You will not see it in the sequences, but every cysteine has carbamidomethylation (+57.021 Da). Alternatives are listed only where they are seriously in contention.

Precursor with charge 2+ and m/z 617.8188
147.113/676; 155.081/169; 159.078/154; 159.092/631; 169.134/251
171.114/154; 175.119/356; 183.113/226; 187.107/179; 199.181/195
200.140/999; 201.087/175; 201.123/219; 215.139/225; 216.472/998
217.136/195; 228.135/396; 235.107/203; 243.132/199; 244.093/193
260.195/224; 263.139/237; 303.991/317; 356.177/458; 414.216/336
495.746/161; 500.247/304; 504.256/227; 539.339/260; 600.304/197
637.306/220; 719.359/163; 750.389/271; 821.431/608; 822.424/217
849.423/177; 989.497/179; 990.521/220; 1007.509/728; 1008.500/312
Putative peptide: NLWALHHSEK 0.99
PTMs: none
Theoretical neutral mass: 1233.6255 Da
Precursor mass error: -1.9 ppm
Matched intensity: 45%
Cleavages seen: 6 of 9
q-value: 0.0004
Residues the ladder does not order: N1-L2, H7-E9
Assignments:
147.113/676 (y1); 155.081/169 (?); 159.078/154 (?); 159.092/631 (imm(W)); 169.134/251 (?)
171.114/154 (?); 175.119/356 (?); 183.113/226 (?); 187.107/179 (?); 199.181/195 (?)
200.140/999 (a2); 201.087/175 (?); 201.123/219 (?); 215.139/225 (?); 216.472/998 (?)
217.136/195 (?); 228.135/396 (b2); 235.107/203 (?); 243.132/199 (?); 244.093/193 (?)
260.195/224 (?); 263.139/237 (?); 303.991/317 (?); 356.177/458 (?); 414.216/336 (b3)
495.746/161 (y8-17(2+)); 500.247/304 (y4); 504.256/227 (y8(2+)); 539.339/260 (?); 600.304/197 (?)
637.306/220 (y5); 719.359/163 (?); 750.389/271 (y6); 821.431/608 (y7); 822.424/217 (?)
849.423/177 (?); 989.497/179 (y8-18); 990.521/220 (?); 1007.509/728 (y8); 1008.500/312 (?)

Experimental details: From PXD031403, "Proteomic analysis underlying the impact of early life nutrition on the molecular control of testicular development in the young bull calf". The sample originates from Bos taurus. Sample conditions: material: testes parenchyma. Proteolysis was carried out with trypsin. Data were collected with HCD fragmentation on Q Exactive.